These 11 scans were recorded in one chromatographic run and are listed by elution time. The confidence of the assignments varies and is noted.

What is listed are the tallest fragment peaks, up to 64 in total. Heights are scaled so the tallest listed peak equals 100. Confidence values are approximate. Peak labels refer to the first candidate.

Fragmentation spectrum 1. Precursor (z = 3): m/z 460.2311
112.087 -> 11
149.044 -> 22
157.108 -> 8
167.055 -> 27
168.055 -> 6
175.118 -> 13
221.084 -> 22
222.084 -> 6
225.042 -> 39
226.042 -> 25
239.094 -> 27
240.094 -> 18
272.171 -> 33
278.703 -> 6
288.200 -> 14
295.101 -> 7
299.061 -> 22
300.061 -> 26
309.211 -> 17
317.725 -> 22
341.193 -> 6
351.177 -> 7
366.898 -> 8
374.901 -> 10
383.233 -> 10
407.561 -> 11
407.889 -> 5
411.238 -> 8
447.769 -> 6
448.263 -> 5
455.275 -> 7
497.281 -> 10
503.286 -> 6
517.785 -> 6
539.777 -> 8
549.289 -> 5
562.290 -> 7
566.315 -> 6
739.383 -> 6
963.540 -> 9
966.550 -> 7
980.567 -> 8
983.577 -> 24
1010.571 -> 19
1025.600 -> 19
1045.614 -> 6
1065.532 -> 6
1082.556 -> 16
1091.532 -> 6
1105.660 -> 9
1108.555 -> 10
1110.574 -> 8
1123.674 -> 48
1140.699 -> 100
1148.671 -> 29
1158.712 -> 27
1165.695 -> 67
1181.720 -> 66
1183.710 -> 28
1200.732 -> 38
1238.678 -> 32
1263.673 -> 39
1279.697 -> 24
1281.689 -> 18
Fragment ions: none made
Interpretation: no reliable match

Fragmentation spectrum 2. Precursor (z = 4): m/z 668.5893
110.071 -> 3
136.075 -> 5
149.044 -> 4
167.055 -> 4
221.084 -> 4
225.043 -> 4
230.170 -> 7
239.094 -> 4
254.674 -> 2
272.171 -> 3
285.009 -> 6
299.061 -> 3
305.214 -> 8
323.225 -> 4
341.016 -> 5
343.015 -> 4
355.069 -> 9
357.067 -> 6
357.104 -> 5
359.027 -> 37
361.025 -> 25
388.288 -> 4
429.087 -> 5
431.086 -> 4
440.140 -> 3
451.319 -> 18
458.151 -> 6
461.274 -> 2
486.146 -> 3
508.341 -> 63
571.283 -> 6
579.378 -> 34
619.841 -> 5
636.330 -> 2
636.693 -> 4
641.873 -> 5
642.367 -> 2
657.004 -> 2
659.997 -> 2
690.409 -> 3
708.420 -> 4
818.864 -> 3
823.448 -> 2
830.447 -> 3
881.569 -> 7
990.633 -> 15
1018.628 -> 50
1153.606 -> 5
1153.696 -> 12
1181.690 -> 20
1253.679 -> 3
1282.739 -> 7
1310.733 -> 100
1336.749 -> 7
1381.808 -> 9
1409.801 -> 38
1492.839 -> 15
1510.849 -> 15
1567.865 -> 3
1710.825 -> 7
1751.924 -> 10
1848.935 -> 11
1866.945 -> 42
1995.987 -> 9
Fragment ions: none made
Interpretation: unknown

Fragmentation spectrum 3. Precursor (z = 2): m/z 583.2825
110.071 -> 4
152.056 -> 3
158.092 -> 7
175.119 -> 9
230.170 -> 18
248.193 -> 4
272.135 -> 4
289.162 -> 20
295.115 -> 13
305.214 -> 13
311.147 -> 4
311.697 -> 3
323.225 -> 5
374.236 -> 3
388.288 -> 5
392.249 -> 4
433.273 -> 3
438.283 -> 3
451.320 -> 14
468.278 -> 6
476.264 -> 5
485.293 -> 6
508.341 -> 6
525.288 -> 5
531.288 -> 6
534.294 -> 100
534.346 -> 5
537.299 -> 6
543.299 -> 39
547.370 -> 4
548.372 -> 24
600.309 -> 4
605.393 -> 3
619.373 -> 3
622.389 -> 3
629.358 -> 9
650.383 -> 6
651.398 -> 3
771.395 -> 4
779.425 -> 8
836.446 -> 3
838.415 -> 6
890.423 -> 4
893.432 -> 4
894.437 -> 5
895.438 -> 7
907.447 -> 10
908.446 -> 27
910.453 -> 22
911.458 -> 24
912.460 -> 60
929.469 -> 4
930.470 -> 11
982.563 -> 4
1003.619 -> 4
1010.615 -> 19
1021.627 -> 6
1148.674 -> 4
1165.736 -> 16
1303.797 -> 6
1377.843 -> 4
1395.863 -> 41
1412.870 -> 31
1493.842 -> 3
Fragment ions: 175.119: y1 +R, 289.162: y3 +GG, 531.288: y5 +LE, 468.278: b1 +(tmtpro)-Y, 158.092: y1-NH3, 272.135: y3-NH3, 600.309: y6-H3PO4, 537.299: b2-H3PO4, 650.383: b3-H3PO4, 779.425: b4-H3PO4, 836.446: b5-H3PO4, 534.294: p-H3PO4++, 305.214: cleaved tag
Interpretation: (tmtpro)-YS(ph)LEGGR (highly likely, 95%)
PTMs: a TMTpro tag on the N-terminus and phosphorylation on S2
Formula: C41[13C]7H78N11[15N]2O18P
Precursor error: +0.3 ppm
Explained intensity: 27%
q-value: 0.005
Protein's organism: Mus musculus

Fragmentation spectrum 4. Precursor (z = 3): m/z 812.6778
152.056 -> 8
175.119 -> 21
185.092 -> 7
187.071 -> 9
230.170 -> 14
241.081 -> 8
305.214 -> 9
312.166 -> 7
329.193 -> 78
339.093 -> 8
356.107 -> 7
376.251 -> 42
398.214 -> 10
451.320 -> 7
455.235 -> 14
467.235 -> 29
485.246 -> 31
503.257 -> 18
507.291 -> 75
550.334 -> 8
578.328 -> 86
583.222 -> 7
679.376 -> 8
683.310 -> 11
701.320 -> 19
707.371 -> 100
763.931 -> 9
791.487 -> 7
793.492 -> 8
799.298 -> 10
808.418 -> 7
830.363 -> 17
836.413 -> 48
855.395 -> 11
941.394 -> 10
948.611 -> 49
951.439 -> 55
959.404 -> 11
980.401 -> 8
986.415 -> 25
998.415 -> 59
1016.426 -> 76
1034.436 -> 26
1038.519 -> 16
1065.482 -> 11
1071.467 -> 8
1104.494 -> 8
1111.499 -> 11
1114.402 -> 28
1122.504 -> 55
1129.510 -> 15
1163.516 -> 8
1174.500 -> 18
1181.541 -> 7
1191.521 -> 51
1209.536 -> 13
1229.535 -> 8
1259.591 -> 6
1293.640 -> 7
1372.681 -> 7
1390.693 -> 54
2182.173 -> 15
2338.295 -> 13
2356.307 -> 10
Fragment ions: 175.119: y1 +R, 329.193: y3 +PG, 583.222: y5 +SS(ph), 799.298: y7 +TD, 1114.402: y10 +GEE, 376.251: b1 +(tmtpro)-A, 507.291: b2 +M, 578.328: b3 +A, 707.371: b4 +E, 836.413: b5 +E, 951.439: b6 +D, 1065.482: b7 +N, 1122.504: b8 +G, 1209.536: b9 +S, 312.166: y3-NH3, 398.214: y4-H3PO4, 485.246: y5-H3PO4, 701.320: y7-H3PO4, 830.363: y8-H3PO4, 959.404: y9-H3PO4, 1016.426: y10-H3PO4, 1129.510: y11-H3PO4, 1104.494: b8-H2O, 1191.521: b9-H2O, 550.334: a3, 679.376: a4, 808.418: a5, 1181.541: a9, 187.071: int(GE), 305.214: cleaved tag
Interpretation: (tmtpro)-AMAEEDNGSIGEETDSS(ph)PGR (highly likely, 90%); or (tmtpro)-AMAEEDNGSIGEETDS(ph)SPGR (less likely, 5%)
The site of the modification is ambiguous.
PTMs: a TMTpro tag on the N-terminus and phosphorylation on S17
Formula: C87[13C]7H152N25[15N]2O44PS
Precursor error: -0.2 ppm
Explained intensity: 64%
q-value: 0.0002
Protein's organism: Mus musculus

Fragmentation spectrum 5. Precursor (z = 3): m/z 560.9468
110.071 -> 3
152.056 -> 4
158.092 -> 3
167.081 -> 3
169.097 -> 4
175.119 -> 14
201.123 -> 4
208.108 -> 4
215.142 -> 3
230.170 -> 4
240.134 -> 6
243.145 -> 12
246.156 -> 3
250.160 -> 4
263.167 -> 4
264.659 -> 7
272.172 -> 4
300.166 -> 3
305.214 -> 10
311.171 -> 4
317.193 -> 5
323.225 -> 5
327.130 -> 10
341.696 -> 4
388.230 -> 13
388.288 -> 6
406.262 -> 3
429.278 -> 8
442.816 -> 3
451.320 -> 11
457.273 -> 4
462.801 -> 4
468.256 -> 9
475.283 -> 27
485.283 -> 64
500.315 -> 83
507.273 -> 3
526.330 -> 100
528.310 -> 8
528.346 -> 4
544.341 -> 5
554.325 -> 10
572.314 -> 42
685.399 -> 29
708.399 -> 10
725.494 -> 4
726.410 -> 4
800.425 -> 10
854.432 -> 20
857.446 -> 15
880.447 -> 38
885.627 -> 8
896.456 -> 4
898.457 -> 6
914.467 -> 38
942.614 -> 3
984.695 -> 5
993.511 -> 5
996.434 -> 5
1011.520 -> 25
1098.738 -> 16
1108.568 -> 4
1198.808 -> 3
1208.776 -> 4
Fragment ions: 175.119: y1 +R, 246.156: y2 +A, 317.193: y3 +A, 388.230: y4 +A, 485.283: y5 +P, 243.145: y5++, 572.314: y6 +S, 685.399: y7 +L, 800.425: y8 +D, 857.446: y9 +G, 914.467: y10 +G, 1011.520: y11 +P, 1108.568: y12 +P, 406.262: b1 +(tmtpro)-T, 996.434: b7, 158.092: y1-NH3, 300.166: y3-NH3, 468.256: y5-NH3, 896.456: y10-H2O, 993.511: y11-H2O, 475.283: b2-H3PO4, 726.410: b5-H3PO4, 898.457: b7-H3PO4, 169.097: int(PA), 201.123: int(LS), 240.134: int(PAA), 311.171: int(PAAA), 327.130: int(PGGD), 305.214: cleaved tag
Interpretation: (tmtpro)-TS(ph)PPGGDLSPAAAR (almost certain, 98%)
PTMs: a TMTpro tag on the N-terminus and phosphorylation on S2
Formula: C62[13C]7H115N18[15N]2O26P
Precursor error: -1.1 ppm
Explained intensity: 48%
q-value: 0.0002
Protein's organism: Mus musculus

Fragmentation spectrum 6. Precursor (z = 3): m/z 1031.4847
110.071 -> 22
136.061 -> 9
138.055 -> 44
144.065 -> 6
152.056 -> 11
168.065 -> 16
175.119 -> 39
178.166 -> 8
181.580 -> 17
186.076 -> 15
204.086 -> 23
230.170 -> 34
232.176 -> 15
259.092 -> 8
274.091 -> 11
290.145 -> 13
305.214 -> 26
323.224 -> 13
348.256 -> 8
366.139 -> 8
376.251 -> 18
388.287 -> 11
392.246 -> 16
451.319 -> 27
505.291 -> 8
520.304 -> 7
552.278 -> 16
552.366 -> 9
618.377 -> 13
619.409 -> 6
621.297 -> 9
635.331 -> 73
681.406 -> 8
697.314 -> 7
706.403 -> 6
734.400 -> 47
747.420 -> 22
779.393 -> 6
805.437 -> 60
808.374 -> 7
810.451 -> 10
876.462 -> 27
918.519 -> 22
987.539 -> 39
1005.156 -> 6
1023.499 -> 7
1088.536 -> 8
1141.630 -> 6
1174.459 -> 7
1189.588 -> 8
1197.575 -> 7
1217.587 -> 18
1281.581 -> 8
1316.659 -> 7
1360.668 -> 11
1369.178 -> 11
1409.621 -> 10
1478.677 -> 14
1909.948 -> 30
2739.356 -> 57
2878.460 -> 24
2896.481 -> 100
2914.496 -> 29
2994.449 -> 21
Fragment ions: 175.119: y1 +R, 290.145: y2 +D, 552.278: y4 +YV, 392.246: b1 +(tmtpro)-S, 520.304: b2 +Q, 635.331: b3 +D, 734.400: b4 +V, 805.437: b5 +A, 918.519: b6 +I, 621.297: y5-H3PO4, 1909.948: y13-H3PO4, 987.539: b7-H3PO4, 706.403: a4, 305.214: cleaved tag
Interpretation: (tmtpro)-SQDVAIS(ph)PQQQQC(cam)SK(tmtpro)S(ph)YVDR (highly likely, 90%); or (tmtpro)-SQDVAIS(ph)PQQQQC(cam)S(ph)K(tmtpro)SYVDR (less likely, 10%)
The site of the modification is ambiguous.
PTMs: a TMTpro tag on the N-terminus, phosphorylation on S7, carbamidomethylation on C13, a TMTpro tag on K15 and phosphorylation on S16
Formula: C111[13C]14H206N32[15N]4O48P2S
Precursor error: -0.3 ppm
Explained intensity: 33%
Protein's organism: Mus musculus

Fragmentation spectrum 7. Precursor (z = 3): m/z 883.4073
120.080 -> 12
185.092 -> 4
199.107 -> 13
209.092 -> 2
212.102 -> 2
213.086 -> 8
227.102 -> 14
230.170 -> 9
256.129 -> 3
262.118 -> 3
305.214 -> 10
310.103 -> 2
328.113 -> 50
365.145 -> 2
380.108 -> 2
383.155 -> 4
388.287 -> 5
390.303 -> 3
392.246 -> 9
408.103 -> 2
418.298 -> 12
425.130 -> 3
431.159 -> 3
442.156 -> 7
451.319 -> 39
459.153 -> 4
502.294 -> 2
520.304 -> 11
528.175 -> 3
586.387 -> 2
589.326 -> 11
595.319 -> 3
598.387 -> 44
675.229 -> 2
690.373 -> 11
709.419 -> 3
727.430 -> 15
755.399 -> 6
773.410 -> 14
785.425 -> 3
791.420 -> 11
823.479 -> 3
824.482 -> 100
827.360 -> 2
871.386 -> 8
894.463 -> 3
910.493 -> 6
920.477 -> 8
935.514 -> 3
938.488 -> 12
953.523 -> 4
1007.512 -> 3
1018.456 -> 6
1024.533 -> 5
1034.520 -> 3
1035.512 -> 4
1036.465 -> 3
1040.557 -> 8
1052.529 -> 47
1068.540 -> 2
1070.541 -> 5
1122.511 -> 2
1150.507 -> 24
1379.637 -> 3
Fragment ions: 451.319: y1 +K(tmtpro), 598.387: y2 +F, 727.430: y3 +E, 824.482: y4 +P, 953.523: y5 +E, 1040.557: y6 +S, 392.246: b1 +(tmtpro)-S, 520.304: b2 +Q, 1036.465: b6, 1150.507: b7 +N, 709.419: y3-H2O, 935.514: y5-H2O, 502.294: b2-H2O, 589.326: b3-H3PO4, 690.373: b4-H3PO4, 791.420: b5-H3PO4, 871.386: b5-H2O, 938.488: b6-H3PO4, 1018.456: b6-H2O, 1052.529: b7-H3PO4, 1379.637: b10-H3PO4, 1122.511: a7, 185.092: int(PD-CO), 199.107: int(EP-CO), 209.092: int(EP-H2O), 212.102: int(NP), 213.086: int(PD), 227.102: int(EP), 262.118: int(FN), 328.113: int(PDD), 442.156: int(NPDD), 459.153: int(PDDM), 675.229: int(PDDMSE), 120.080: imm. F, 305.214: cleaved tag
Interpretation: (tmtpro)-SQS(ph)TTFNPDDMSEPEFK(tmtpro) (more likely than not, 80%); or (tmtpro)-SQST(ph)TFNPDDMSEPEFK(tmtpro) (less likely, 15%)
The site of the modification is ambiguous.
Protein's organism: Mus musculus

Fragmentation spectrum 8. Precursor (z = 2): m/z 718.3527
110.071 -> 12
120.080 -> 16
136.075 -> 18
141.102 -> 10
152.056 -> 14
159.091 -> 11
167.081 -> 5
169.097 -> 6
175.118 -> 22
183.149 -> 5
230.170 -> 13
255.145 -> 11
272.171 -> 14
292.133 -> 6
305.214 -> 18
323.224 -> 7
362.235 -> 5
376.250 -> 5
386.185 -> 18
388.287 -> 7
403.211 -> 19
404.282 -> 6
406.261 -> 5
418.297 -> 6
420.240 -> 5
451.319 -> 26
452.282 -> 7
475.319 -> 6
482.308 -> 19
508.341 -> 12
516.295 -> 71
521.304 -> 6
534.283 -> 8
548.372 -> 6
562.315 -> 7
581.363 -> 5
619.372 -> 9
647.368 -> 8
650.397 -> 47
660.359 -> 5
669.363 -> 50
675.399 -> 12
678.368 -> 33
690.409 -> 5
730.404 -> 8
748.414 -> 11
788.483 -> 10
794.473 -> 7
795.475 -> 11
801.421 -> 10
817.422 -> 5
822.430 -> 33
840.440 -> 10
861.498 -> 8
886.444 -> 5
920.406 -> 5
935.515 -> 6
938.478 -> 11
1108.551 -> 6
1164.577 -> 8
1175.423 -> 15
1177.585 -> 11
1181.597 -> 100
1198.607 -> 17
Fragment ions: 175.118: y1 +R, 403.211: y3 +PM, 516.295: y4 +I, 817.422: y7 +VSD, 452.282: b1 +(tmtpro)-F, 920.406: b5, 386.185: y3-NH3, 886.444: y8-H3PO4, 521.304: b2-H3PO4, 822.430: b5-H3PO4, 935.515: b6-H3PO4, 669.363: p-H3PO4++, 120.080: imm. F, 305.214: cleaved tag
Interpretation: (tmtpro)-FS(ph)VSDIPMR (highly likely, 85%)
PTMs: a TMTpro tag on the N-terminus and phosphorylation on S2
Formula: C54[13C]7H100N13[15N]2O20PS
Precursor error: +0.4 ppm
Explained intensity: 31%
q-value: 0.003
Protein's organism: Mus musculus

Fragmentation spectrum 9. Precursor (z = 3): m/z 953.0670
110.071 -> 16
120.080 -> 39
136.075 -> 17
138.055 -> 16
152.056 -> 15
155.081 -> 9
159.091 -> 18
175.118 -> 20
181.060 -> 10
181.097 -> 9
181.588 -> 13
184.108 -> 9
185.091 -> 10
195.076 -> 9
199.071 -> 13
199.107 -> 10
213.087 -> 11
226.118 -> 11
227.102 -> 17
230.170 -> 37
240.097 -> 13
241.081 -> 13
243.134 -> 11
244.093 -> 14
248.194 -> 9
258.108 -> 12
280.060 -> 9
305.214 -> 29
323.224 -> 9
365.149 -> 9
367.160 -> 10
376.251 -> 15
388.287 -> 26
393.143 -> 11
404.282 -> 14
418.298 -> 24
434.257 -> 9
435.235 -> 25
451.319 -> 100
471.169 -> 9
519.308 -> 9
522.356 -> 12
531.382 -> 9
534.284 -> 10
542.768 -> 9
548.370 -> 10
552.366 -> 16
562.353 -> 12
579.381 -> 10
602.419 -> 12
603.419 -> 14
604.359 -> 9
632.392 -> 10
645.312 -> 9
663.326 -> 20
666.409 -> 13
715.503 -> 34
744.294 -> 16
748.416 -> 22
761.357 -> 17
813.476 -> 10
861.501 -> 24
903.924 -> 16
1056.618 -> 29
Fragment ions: none made
Interpretation: none found

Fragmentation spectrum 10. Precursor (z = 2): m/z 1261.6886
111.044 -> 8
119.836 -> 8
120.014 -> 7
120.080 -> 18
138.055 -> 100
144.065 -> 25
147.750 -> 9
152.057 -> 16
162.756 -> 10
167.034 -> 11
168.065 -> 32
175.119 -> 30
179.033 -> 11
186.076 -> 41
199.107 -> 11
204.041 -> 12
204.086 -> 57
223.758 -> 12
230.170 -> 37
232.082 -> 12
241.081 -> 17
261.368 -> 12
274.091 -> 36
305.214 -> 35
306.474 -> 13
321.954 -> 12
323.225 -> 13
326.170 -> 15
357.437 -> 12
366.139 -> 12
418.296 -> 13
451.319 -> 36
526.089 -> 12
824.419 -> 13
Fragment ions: none made
Interpretation: no confident match

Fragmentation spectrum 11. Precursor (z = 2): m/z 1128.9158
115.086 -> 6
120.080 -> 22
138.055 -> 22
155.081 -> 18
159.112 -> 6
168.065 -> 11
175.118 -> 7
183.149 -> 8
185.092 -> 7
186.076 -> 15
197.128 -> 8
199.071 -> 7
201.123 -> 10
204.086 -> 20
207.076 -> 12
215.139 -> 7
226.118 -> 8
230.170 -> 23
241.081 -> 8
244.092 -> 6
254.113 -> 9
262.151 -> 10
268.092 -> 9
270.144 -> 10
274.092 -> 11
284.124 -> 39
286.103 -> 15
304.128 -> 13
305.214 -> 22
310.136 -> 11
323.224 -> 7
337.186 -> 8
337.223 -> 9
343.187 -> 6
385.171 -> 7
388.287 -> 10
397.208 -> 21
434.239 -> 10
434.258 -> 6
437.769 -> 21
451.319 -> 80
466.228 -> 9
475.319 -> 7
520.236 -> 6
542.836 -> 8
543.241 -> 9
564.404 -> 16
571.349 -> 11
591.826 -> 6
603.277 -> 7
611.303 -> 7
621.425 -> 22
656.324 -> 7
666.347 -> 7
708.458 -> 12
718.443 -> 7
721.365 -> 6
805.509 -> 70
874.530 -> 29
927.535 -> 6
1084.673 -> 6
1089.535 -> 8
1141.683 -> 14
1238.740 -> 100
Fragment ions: none made
Interpretation: not identified

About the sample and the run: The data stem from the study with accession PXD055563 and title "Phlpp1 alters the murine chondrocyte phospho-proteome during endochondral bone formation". Derived from Mus musculus. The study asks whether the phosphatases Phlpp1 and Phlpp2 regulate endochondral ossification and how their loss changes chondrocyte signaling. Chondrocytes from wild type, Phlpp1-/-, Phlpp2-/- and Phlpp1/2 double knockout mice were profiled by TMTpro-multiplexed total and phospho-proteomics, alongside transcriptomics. Conditions of this sample: material: chondrocytes; extract: phosphopeptide enriched (Fe-NTA); fraction: 11. Digestion: trypsin. The data come from Orbitrap Fusion Lumos.